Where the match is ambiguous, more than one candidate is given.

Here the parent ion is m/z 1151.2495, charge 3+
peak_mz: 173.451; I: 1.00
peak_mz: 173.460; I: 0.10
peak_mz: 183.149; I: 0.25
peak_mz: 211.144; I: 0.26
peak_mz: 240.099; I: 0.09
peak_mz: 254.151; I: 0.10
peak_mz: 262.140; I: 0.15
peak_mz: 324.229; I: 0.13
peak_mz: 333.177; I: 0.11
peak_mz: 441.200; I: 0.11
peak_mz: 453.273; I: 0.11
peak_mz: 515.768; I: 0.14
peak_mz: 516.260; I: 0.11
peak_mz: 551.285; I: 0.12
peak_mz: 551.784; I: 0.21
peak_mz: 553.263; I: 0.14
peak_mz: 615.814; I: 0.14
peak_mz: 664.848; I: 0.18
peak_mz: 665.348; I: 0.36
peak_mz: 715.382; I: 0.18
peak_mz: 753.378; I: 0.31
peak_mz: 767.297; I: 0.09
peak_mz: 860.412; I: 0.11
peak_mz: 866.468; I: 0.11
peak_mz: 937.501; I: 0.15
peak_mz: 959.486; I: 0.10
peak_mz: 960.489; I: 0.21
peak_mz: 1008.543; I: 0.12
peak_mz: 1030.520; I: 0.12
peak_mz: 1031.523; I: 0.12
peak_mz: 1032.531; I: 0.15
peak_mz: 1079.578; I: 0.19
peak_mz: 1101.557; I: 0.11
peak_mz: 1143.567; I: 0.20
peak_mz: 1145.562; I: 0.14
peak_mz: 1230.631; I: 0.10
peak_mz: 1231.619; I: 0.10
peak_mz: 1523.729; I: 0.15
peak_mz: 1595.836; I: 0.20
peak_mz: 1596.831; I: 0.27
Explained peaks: 262.140 y_2+ +DK | 333.177 y_3+ +A | 553.263 y_5+ +GY | 753.378 y_7+ +SL | 866.468 y_8+ +I | 937.501 y_9+ +A | 1008.543 y_10+ +A | 1079.578 y_11+ +A | 1523.729 y_17+ | 254.151 b_3-H2O+ | 1145.562 precursor-NH3+++
Putative peptide: GTIGVC(cam)ESIANLTDAVTIIGGGDSAAAAISLGYADK [0.90]
Share of listed intensity explained: 24%
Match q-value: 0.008
Protein match: Phosphoglycerate kinase (pgk, Q8RFN7)
Residues: 334-369
Protein's organism: Fusobacterium nucleatum

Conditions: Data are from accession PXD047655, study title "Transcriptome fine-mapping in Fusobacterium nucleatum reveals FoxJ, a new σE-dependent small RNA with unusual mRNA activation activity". This sample is of Fusobacterium nucleatum subsp. nucleatum ATCC 23726 origin. Sample details: strain: ATCC 23726; material: cells; genome: NZ_CP028109.1. Digestion: trypsin. Fragmentation was carried out by HCD, with Orbitrap Fusion as the instrument.